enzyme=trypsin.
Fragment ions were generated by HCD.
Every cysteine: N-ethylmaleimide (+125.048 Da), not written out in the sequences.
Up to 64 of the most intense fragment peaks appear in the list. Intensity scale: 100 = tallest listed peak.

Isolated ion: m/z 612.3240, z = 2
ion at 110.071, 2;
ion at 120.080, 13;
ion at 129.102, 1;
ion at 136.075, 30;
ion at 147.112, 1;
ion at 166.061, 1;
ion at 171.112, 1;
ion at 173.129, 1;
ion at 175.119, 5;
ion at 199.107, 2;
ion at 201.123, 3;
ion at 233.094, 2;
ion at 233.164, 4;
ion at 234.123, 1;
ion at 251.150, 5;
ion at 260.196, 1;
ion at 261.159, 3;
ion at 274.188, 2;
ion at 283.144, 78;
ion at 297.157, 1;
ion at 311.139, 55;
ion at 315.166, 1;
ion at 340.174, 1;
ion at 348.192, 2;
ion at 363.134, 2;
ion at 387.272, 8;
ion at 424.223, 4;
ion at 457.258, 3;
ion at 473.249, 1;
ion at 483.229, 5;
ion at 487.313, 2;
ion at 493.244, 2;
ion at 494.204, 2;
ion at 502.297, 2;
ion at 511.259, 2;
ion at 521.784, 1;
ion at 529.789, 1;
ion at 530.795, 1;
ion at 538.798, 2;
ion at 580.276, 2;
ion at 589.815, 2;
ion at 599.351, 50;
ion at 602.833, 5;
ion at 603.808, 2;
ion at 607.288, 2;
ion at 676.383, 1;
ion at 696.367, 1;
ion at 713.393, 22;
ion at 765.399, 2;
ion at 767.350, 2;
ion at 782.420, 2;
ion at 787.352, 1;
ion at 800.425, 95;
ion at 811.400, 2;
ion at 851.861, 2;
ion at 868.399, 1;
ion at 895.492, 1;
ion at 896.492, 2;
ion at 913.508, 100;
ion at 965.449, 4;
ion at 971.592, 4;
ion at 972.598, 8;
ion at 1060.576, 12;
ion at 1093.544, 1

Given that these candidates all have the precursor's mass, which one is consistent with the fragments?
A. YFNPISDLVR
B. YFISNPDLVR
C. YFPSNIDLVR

The answer is B.

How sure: 0.99
Explained peaks:
175.119: y1+
274.188: y2+
387.272: y3+
502.297: y4+
599.351: y5+
713.393: y6+
800.425: y7+
913.508: y8+
457.258: y8++
1060.576: y9+
530.795: y9++
311.139: b2+
424.223: b3+
511.259: b4+
696.367: y6-NH3+
348.192: y6-H2O++
782.420: y7-H2O+
895.492: y8-H2O+
521.784: y9-H2O++
493.244: b4-H2O+
607.288: b5-H2O+
283.144: a2+
603.808: parent-NH3++
173.129: int IS-CO
201.123: int IS
233.164: int FI-CO
261.159: int FI
297.157: int ISN-H2O
315.166: int ISN
120.080: immonium F
136.075: immonium Y